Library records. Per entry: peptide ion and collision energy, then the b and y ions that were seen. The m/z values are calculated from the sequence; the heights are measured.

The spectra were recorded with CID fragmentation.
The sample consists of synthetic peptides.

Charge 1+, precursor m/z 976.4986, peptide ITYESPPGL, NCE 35
    286.176  6 = y3
    383.229  100 = y4
    470.261  18 = y5
    599.304  2 = y6
    691.330  11 = b6
    762.367  6 = y7
    788.383  2 = b7
    845.404  9 = b8
    863.415  2 = y8

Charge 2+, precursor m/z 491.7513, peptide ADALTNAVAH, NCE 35
    156.077  4 = y1
    187.071  5 = b2
    227.114  5 = y2
    256.135  3 = y5^2
    258.108  18 = b3
    326.182  16 = y3
    371.193  20 = b4
    397.219  7 = y4
    398.719  12 = y8^2
    456.233  5 = y9^2
    472.240  10 = b5
    511.262  25 = y5
    586.283  3 = b6
    612.310  100 = y6
    657.320  5 = b7
    725.394  18 = y7
    756.389  3 = b8
    796.431  16 = y8
    827.426  4 = b9

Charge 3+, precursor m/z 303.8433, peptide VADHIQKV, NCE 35
    171.113  4 = b2
    212.103  1 = b4^2
    244.166  3 = y4^2
    312.695  3 = y5^2
    370.208  32 = y6^2
    374.240  1 = y3
    396.722  7 = b7^2
    405.727  100 = y7^2
    423.199  1 = b4

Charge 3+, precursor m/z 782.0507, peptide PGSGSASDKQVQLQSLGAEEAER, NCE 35
    242.114  2 = b3
    299.135  2 = b4
    304.162  1 = y2
    352.664  1 = y6^2
    375.199  4 = y3
    386.167  2 = b5
    457.204  5 = b6
    458.212  2 = b10^2
    504.241  7 = y4
    507.746  4 = b11^2
    544.236  4 = b7
    545.262  3 = y10^2
    571.775  4 = b12^2
    601.804  3 = y11^2
    628.318  12 = b13^2
    633.284  15 = y5
    659.263  13 = b8
    665.833  3 = y12^2
    692.347  22 = b14^2
    704.321  18 = y6
    715.368  3 = y13^2
    735.863  19 = b15^2
    761.342  100 = y7
    787.358  3 = b9
    792.405  3 = b16^2
    820.916  3 = b17^2
    843.444  6 = y15^2
    856.434  5 = b18^2
    874.427  25 = y8
    900.958  1 = y16^2
    915.417  4 = b10
    920.955  7 = b19^2
    944.474  10 = y17^2
    961.458  44 = y9
    979.993  4 = y18^2
    985.477  5 = b20^2
    1014.485  8 = b11
    1020.995  3 = b21^2
    1023.509  3 = y19^2
    1052.019  2 = y20^2
    1085.517  6 = b22^2
    1089.517  23 = y10
    1095.535  11 = y21^2
    1124.046  2 = y22^2
    1142.544  6 = b12
    1202.601  9 = y11
    1255.628  5 = b13
    1330.660  3 = y12
    1429.728  1 = y13

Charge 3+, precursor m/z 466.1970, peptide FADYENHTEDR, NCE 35
    175.119  2 = y1
    219.113  8 = b2
    260.622  1 = y4^2
    290.146  1 = y2
    334.140  3 = b3
    386.173  3 = y6^2
    450.694  2 = y7^2
    520.236  1 = y4
    532.226  8 = y8^2
    589.739  100 = y9^2
    611.736  1 = b10^2
    625.258  26 = y10^2
    626.246  3 = b5

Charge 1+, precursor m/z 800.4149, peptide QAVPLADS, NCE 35
    405.198  1 = y4
    502.251  100 = y5
    509.308  2 = b5
    580.345  11 = b6
    601.319  6 = y6
    695.372  6 = b7

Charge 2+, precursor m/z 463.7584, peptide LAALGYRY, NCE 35
    182.081  82 = y1
    185.128  32 = b2
    256.166  37 = b3
    338.182  5 = y2
    369.250  28 = b4
    371.698  9 = y6^2
    373.221  7 = b7^2
    407.216  3 = y7^2
    426.271  9 = b5
    501.246  17 = y3
    558.267  100 = y4
    589.334  2 = b6
    671.351  28 = y5
    742.388  59 = y6
    745.436  9 = b7
    813.425  6 = y7

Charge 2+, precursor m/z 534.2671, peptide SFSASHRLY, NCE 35
    182.081  12 = y1
    235.108  20 = b2
    294.666  4 = y4^2
    295.165  9 = y2
    322.140  10 = b3
    338.182  14 = y5^2
    373.701  9 = y6^2
    387.188  25 = b7^2
    393.177  2 = b4
    417.217  100 = y7^2
    443.730  61 = b8^2
    451.266  22 = y3
    480.209  3 = b5
    490.751  13 = y8^2
    588.325  34 = y4
    617.268  5 = b6
    675.357  54 = y5
    746.394  31 = y6
    773.369  14 = b7
    833.426  60 = y7
    886.453  7 = b8

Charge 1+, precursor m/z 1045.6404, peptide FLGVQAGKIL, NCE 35
    417.250  2 = b4
    430.302  2 = y4
    501.340  5 = y5
    545.308  6 = b5
    616.345  10 = b6
    629.398  3 = y6
    673.367  6 = b7
    728.466  2 = y7
    785.488  8 = y8
    801.462  29 = b8
    898.572  1 = y9
    914.546  100 = b9

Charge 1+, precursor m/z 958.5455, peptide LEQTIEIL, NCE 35
    371.193  2 = b3
    472.240  3 = b4
    487.313  2 = y4
    585.324  23 = b5
    588.360  6 = y5
    714.367  40 = b6
    716.419  9 = y6
    827.451  100 = b7

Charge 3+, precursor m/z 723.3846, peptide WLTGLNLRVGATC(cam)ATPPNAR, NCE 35
    277.656  5 = y5^2
    300.171  6 = b2
    328.180  1 = y6^2
    401.218  6 = b3
    443.714  2 = y8^2
    457.252  4 = y4
    458.240  1 = b4
    477.780  2 = b8^2
    494.237  5 = y9^2
    527.314  1 = b9^2
    554.305  53 = y5
    555.825  13 = b10^2
    571.324  5 = b5
    591.343  5 = b11^2
    607.801  11 = y12^2
    641.867  9 = b12^2
    655.352  21 = y6
    685.367  4 = b6
    685.852  10 = y13^2
    742.394  6 = y14^2
    757.401  12 = b14^2
    798.451  13 = b7
    799.415  37 = y15^2
    807.925  32 = b15^2
    855.957  6 = y16^2
    884.468  18 = y17^2
    886.420  10 = y8
    904.977  2 = b17^2
    934.992  100 = y18^2
    954.552  4 = b8
    961.999  2 = b18^2
    987.468  3 = y9
    991.534  4 = y19^2
    997.517  3 = b19^2
    1053.620  2 = b9
    1110.642  2 = b10
    1115.526  1 = y11
    1181.679  4 = b11
    1282.727  1 = b12

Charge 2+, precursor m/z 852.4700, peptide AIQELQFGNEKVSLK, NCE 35
    260.197  12 = y2
    313.187  2 = b3
    347.229  59 = y3
    409.243  15 = y7^2
    442.230  4 = b4
    446.297  46 = y4
    511.287  3 = y9^2
    555.314  6 = b5
    574.392  36 = y5
    575.317  8 = y10^2
    629.825  22 = b11^2
    631.859  1 = y11^2
    679.359  7 = b12^2
    683.372  4 = b6
    696.380  6 = y12^2
    703.435  5 = y6
    722.875  58 = b13^2
    760.409  2 = y13^2
    779.417  28 = b14^2
    817.478  14 = y7
    830.441  57 = b7
    874.499  17 = y8
    887.462  9 = b8
    1001.505  4 = b9
    1130.548  14 = b10
    1258.643  7 = b11
    1262.710  1 = y11
    1357.711  100 = b12
    1444.743  33 = b13
    1557.827  26 = b14

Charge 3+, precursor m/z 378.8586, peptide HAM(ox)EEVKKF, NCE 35
    166.086  22 = y1
    209.103  14 = b2
    211.642  3 = y3^2
    261.176  100 = y4^2
    294.181  19 = y2
    307.616  11 = b5^2
    325.697  22 = y5^2
    356.139  14 = b3
    357.150  8 = b6^2
    421.197  14 = b7^2
    422.276  19 = y3
    463.736  11 = y7^2
    485.181  100 = b4
    499.255  53 = y8^2
    521.345  22 = y4
    614.224  33 = b5
    650.387  3 = y5
    713.292  6 = b6
    841.387  8 = b7

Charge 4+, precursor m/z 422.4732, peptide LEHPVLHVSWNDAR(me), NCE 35
    188.103  2 = y3^2
    189.135  5 = y1
    190.600  1 = b3^2
    239.126  1 = b4^2
    243.134  3 = b2
    245.124  3 = y4^2
    260.172  44 = y2
    288.661  1 = b5^2
    309.180  5 = b8^3
    338.164  36 = y5^2
    345.203  1 = b6^2
    375.199  40 = y3
    380.193  13 = b3
    381.680  4 = y6^2
    400.217  25 = b10^3
    404.216  9 = y10^3
    413.732  100 = b7^2
    431.214  20 = y7^2
    436.567  13 = y11^3
    438.231  28 = b11^3
    463.266  10 = b8^2
    476.574  39 = b12^3
    482.253  5 = y12^3
    489.242  10 = y4
    500.253  1 = b13^3
    506.782  13 = b9^2
    525.267  11 = y13^3
    556.286  1 = y9^2
    576.314  1 = b5
    599.822  8 = b10^2
    654.346  2 = y11^2
    656.844  19 = b11^2
    675.321  4 = y5
    689.398  1 = b6
    714.357  4 = b12^2
    826.457  1 = b7